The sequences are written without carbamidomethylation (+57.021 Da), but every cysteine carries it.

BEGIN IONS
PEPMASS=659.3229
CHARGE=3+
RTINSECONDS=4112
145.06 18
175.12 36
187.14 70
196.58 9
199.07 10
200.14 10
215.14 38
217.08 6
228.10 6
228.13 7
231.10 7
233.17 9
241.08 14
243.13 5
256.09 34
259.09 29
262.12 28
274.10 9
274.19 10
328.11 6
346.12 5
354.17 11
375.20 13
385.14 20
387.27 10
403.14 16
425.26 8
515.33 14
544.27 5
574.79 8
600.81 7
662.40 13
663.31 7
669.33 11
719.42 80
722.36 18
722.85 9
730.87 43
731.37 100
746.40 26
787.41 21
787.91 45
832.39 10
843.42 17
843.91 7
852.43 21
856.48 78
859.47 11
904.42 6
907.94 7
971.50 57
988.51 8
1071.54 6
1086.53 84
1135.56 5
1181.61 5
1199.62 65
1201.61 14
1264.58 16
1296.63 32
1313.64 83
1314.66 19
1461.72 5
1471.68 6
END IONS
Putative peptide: GSEELFNLDDHGFQIVR
Match confidence: 99%
Mods: none
Monoisotopic mass: 1974.9436 Da
Backbone bonds with an ion: 14 of 16
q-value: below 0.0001
Organism: Sordaria macrospora
Observed mass: 1974.947 Da
Residues whose order the peaks leave open: G1-S2, F6-N7
Fragment assignments: 175.12 [y(1) +R]; 274.19 [y(2) +V]; 387.27 [y(3) +I]; 515.33 [y(4) +Q]; 662.40 [y(5) +F]; 719.42 [y(6) +G]; 856.48 [y(7) +H]; 971.50 [y(8) +D]; 1086.53 [y(9) +D]; 1199.62 [y(10) +L]; 730.87 [y(12)(2+) +FN]; 787.41 [y(13)(2+) +L]; 145.06 [b(2) +GS]; 274.10 [b(3) +E]; 403.14 [b(4) +E]; 1181.61 [y(10)-H2O]; 1296.63 [y(11)-NH3]; 722.36 [y(12)-NH3(2+)]; 843.42 [y(14)-NH3(2+)]; 907.94 [y(15)-NH3(2+)]; 256.09 [b(3)-H2O]; 385.14 [b(4)-H2O]; 199.07 [int. SE-H2O]; 200.14 [int. NL-CO]; 217.08 [int. SE]; 228.13 [int. NL]; 231.10 [int. EE-CO]; 241.08 [int. EE-H2O]; 243.13 [int. EL]; 259.09 [int. EE]; 262.12 [int. FN]; 328.11 [int. SEE-H2O]; 346.12 [int. SEE]; 375.20 [int. LFN]
Another precursor seems to contribute: TIVGGGGAVEM[Oxidation]EISAYLHR, 3+, precursor 659.34. Ions: 215.14 [b(2)]; 425.26 [y(3)]; 746.40 [y(6)]; 859.47 [y(7)]; 988.51 [y(8)]; 1135.56 [y(9)]

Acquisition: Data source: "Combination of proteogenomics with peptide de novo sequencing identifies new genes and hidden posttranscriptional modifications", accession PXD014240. Taxon: Sordaria macrospora. Sample conditions: strain: R19027 (wild type); genotype: wild type; genome: PRJNA391581; material: mycelium; time: 7 days; medium: BMM liquid medium; method: trypsin digestion, pH 8. The digesting enzyme was trypsin.